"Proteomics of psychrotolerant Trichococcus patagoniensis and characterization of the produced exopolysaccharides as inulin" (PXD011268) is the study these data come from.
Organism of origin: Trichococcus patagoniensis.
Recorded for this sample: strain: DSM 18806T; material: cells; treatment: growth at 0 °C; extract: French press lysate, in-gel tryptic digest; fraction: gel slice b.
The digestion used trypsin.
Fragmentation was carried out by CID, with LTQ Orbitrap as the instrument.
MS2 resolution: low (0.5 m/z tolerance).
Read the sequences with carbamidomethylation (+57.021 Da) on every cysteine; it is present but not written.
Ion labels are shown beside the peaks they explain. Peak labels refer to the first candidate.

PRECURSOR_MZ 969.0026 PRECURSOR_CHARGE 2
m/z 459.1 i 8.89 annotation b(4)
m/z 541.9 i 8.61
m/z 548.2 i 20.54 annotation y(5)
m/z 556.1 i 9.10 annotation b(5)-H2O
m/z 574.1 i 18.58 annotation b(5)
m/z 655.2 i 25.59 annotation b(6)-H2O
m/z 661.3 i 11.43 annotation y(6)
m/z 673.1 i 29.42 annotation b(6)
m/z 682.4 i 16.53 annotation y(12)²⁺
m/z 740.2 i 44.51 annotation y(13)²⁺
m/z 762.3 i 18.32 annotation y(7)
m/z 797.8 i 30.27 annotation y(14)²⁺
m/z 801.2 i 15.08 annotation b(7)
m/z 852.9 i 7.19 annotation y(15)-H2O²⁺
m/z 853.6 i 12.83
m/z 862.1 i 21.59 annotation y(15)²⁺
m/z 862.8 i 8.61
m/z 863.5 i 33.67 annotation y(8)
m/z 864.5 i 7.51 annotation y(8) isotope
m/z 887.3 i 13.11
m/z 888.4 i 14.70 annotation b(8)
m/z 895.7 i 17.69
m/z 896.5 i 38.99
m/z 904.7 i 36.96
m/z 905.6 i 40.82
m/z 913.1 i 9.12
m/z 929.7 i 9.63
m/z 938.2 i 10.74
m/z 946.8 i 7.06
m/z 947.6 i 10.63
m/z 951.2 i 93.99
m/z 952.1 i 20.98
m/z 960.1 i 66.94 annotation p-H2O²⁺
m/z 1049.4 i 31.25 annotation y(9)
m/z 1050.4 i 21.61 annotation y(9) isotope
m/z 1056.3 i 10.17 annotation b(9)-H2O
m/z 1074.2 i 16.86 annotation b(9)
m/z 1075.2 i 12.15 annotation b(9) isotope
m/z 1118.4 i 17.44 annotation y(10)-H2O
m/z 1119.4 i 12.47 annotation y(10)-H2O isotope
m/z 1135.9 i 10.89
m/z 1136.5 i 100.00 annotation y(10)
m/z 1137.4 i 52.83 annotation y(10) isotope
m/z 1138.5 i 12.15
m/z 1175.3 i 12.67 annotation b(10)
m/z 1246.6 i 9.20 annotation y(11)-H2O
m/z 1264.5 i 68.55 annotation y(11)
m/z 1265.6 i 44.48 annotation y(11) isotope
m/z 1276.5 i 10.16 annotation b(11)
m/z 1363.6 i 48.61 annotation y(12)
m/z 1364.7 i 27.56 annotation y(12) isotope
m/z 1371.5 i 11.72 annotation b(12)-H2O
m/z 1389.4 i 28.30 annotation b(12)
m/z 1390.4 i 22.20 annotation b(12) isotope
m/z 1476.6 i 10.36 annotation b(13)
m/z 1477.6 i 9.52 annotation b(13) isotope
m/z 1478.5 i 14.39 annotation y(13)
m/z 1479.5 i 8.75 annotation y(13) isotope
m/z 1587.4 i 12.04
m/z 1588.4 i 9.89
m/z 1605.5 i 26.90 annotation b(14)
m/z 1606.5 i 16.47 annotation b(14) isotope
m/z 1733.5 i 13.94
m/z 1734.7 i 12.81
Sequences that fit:
1. LTEDDVKSWTTLSEKGK (very high, 99%)
Theoretical neutral mass: 1935.9789 Da
Error: +6.0 ppm
Intensity explained: 72%
Bond coverage: 13 of 16
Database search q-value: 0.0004
Protein's organism: Trichococcus patagoniensis
Residues whose order the peaks leave open: L1-T2, K15-K17